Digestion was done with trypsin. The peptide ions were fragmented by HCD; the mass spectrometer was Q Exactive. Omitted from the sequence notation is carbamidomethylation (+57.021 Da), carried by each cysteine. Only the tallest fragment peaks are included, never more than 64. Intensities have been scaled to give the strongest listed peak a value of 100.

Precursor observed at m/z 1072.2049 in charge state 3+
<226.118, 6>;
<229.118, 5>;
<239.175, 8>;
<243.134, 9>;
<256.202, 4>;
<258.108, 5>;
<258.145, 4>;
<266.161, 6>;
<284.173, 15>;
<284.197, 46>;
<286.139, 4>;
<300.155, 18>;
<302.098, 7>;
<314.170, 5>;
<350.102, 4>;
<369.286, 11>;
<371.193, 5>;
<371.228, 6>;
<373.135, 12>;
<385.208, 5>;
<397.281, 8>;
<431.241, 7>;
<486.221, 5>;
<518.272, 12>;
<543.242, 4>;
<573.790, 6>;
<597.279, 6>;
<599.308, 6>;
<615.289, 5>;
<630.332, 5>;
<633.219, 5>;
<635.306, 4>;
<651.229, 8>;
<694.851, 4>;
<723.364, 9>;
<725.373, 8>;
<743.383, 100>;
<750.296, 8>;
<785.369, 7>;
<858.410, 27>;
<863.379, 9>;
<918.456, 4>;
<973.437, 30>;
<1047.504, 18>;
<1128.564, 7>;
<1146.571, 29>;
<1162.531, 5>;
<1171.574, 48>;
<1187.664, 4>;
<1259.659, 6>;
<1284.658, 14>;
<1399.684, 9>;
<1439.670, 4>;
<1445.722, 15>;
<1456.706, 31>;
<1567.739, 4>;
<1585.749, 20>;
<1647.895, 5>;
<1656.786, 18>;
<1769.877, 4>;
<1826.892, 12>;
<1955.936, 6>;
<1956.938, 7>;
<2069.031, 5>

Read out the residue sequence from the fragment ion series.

At charge 3+, a precursor m/z of 1072.2049 gives a neutral mass of 3213.593 Da.

y ladder, read from the C-terminal end, beginning with water plus a proton (19.018):
y2 284.173: +265.155 = tentatively H + K, order unknown
y3 431.241: +147.068 = F
y4 518.272: +87.031 = S
y6 743.383: +225.111 = tentatively P + Q, order unknown
y7 858.410: +115.027 = D
y8 973.437: +115.027 = D
y10 1171.574: +198.137 = perhaps V + V
y11 1284.658: +113.084 = L/I
y12 1399.684: +115.026 = D
y13 1456.706: +57.022 = G
y14 1585.749: +129.043 = E
y15 1656.786: +71.037 = A
y16 1769.877: +113.091 = L/I
y17 1826.892: +57.015 = G
y18 1955.936: +129.044 = E
y19 2069.031: +113.095 = L/I
Intact peptide (MH+) less the final y ion: 1145.57 = an open gap

b-ion ladder, read starting at the N-terminus, from a single proton (1.007):
b? 284.197: +283.190 = an open gap
b? 397.281: +113.084 = L/I
b? 918.456: +521.175 = an open gap
b? 1047.504: +129.048 = E
b? 1146.571: +99.067 = V
b? 1259.659: +113.088 = L/I
b? 1445.722: +186.063 = tentatively W, or A + D, or E + G, order unknown

Result: <283.190>L<521.175>EVLEGLAEGDL<198.137>DD<225.111>SF<265.155>, incomplete where a mass is shown. L stands for leucine or isoleucine, which have the same mass.

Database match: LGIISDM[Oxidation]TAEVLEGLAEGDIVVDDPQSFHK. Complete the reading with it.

Gap 283.190 -> LGI (283.190)
Gap 521.175 -> SDM[Oxidation]TA (521.179)
Gap 198.137 -> VV (198.137)
Gap 225.111 -> PQ (225.111)
Gap 265.155 -> HK (265.154)
Its calculated mass is 3213.575 Da, and the precursor gives 3213.593.

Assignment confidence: near certain, 99%
Peak annotations:
284.173	y2
431.241	y3
518.272	y4
743.383	y6
858.410	y7
973.437	y8
1171.574	y10
1284.658	y11
1399.684	y12
1456.706	y13
1585.749	y14
1656.786	y15
1769.877	y16
1826.892	y17
1955.936	y18
2069.031	y19
284.197	b3
397.281	b4
918.456	b9
1047.504	b10
1146.571	b11
1259.659	b12
1445.722	b14
266.161	y2-H2O
725.373	y6-H2O
1439.670	y13-NH3
1567.739	y14-H2O
1128.564	b11-H2O
256.202	a3
369.286	a4
226.118	int. PQ
229.118	int. EV
243.134	int. LE
258.108	int. AEG
286.139	int. GDI
300.155	int. AEV
302.098	int. EGD
314.170	int. LAE
350.102	int. SDM[Oxidation]
371.193	int. EGLA
371.228	int. GIIS
373.135	int. AEGD
385.208	int. GDIV
597.279	int. PQSFH
1956.938	y18 iso1